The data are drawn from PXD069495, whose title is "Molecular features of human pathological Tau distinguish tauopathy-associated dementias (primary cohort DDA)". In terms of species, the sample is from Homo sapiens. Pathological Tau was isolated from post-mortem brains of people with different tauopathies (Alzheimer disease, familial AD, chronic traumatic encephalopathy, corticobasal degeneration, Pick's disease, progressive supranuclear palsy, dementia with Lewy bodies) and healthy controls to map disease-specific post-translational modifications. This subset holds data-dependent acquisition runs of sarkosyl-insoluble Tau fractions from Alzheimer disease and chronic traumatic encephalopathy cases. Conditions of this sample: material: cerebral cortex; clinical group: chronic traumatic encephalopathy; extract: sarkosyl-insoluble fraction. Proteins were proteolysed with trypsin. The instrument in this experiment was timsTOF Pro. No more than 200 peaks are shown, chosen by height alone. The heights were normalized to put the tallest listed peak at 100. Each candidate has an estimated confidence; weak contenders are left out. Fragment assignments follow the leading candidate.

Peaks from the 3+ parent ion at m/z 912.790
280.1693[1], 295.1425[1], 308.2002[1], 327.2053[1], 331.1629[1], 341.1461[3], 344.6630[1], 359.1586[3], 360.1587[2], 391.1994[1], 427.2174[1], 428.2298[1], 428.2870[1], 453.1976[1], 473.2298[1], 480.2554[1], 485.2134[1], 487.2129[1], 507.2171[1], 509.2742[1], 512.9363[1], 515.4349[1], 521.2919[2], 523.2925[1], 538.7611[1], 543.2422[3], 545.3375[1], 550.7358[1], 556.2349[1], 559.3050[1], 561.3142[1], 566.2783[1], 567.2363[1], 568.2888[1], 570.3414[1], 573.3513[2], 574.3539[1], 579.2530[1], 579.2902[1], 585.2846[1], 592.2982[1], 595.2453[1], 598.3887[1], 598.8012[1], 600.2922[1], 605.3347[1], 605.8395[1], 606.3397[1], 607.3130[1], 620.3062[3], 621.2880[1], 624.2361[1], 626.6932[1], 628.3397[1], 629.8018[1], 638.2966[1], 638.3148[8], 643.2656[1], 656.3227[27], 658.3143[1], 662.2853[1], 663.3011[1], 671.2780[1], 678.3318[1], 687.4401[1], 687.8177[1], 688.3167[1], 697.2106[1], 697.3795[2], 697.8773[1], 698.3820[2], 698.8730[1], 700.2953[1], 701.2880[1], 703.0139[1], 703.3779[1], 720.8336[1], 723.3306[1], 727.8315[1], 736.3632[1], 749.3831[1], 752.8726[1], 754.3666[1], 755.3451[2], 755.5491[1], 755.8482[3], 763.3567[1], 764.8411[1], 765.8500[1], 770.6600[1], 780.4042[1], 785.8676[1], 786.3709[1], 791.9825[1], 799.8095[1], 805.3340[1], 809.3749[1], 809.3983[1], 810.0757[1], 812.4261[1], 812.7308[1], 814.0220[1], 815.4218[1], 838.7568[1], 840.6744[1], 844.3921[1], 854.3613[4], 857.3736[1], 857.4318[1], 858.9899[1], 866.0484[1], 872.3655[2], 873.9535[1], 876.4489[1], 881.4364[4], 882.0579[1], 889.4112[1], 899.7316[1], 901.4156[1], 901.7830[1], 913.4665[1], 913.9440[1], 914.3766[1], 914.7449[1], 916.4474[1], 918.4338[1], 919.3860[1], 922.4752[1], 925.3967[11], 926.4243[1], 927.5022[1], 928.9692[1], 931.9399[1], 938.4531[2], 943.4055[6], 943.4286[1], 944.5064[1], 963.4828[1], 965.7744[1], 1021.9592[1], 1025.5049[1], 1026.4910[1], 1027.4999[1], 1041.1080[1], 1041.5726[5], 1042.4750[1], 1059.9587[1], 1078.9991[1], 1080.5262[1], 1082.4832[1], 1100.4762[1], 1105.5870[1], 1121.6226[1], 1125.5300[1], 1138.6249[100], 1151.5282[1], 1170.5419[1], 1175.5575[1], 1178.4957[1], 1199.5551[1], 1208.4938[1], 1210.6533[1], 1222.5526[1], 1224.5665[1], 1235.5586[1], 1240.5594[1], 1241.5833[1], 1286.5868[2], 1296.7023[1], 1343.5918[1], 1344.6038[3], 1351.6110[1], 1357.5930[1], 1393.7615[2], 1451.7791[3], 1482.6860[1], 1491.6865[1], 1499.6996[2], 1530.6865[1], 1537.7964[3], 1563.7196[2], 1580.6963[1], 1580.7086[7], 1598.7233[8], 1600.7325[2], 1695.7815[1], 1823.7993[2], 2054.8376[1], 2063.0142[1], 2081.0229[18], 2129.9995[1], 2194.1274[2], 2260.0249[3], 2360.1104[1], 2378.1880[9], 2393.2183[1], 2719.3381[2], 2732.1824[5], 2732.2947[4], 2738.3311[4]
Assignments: a4+ at 331.1629 | b4-H2O+ at 341.1461 | b4+ at 359.1586 | EPSL internal at 427.2174 | PPEE internal at 453.1976 | y8++ at 521.2919 | b6+ at 543.2422 | y9-NH3++ at 561.3142 | PPEEI internal at 566.2783 | y4+ at 573.3513 | y4+ iso1 at 574.3539 | y10++ at 605.3347 | y10++ iso1 at 605.8395 | y10++ iso2 at 606.3397 | b7-H2O+ at 638.3148 | b7+ at 656.3227 | y12++ at 697.3795 | y12++ iso1 at 697.8773 | b9+ at 881.4364 | y7-NH3+ at 927.5022 | b10+ at 938.4531 | y7+ at 944.5064 | b11+ at 1025.5049 | y8+ at 1041.5726 | y9+ at 1138.6249 | b13+ at 1199.5551 | b14+ at 1286.5868 | y11+ at 1296.7023 | b15+ at 1343.5918 | y12+ at 1393.7615 | y14+ at 1537.7964 | b18-H2O+ at 1580.7086 | b18+ at 1598.7233 | b19+ at 1695.7815 | y20-H2O+ at 2063.0142 | y20+ at 2081.0229 | y21+ at 2194.1274 | y23+ at 2378.1880
Best hit: AGTEPSLPQGSSSSGPSAPPEEIWVLR (0.99)
Mods: none | Intensity explained: 58% | Protein match: Caskin-1 (CASKIN1, Q8WXD9) | Residues: 353-379 | Protein's organism: Homo sapiens | Observed mass: 2735.348 Da | Order not fixed by the main ion series: A1-E4, P5-S6, P8-Q9, E21-I23, W24-R27